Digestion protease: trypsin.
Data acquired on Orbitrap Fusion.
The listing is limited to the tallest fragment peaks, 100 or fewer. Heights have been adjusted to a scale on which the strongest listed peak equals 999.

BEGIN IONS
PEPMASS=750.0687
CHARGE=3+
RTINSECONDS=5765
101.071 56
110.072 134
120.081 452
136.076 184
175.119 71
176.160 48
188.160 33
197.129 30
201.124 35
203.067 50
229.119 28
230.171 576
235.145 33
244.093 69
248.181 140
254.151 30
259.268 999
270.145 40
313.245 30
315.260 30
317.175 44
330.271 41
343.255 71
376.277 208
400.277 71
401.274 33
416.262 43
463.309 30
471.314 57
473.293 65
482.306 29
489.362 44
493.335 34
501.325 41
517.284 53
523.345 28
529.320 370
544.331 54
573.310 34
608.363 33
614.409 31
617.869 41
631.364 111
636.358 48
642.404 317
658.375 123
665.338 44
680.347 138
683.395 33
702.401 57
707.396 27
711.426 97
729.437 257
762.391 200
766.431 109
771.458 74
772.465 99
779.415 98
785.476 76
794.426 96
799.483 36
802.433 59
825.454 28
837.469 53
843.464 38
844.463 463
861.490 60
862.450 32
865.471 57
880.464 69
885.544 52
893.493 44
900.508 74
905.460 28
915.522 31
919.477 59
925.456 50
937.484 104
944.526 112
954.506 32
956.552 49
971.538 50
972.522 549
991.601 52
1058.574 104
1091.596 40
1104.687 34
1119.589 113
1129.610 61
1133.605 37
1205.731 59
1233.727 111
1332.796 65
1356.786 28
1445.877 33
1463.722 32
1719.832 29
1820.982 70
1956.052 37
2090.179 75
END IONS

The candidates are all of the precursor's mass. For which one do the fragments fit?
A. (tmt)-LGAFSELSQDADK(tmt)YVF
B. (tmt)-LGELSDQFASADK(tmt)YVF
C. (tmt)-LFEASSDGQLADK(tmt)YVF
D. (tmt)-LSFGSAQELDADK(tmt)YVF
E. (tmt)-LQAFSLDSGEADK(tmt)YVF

Candidate B.

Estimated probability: 0.99
Marked peaks: {"imm. Q": 101.071, "imm. F": 120.081, "imm. Y": 136.076, "cleaved tag": 230.171, "a1+": 315.260, "b1+": 343.255, "b2+": 400.277, "a3+": 501.325, "b3+": 529.320, "internal ADK(tmt)": 544.331, "a4+": 614.409, "internal SADK(tmt)": 631.364, "internal DK(tmt)Y": 636.358, "b4+": 642.404, "internal ADK(tmt)Y": 707.396, "b5-H2O+": 711.426, "b5+": 729.437, "y4+": 785.476, "b6+": 844.463, "y5+": 900.508, "a7+": 944.526, "b7-H2O+": 954.506, "y6+": 971.538, "b7+": 972.522, "y7+": 1058.574, "a8+": 1091.596, "b8+": 1119.589, "y8+": 1129.610, "b12+": 1463.722, "b13+": 1820.982}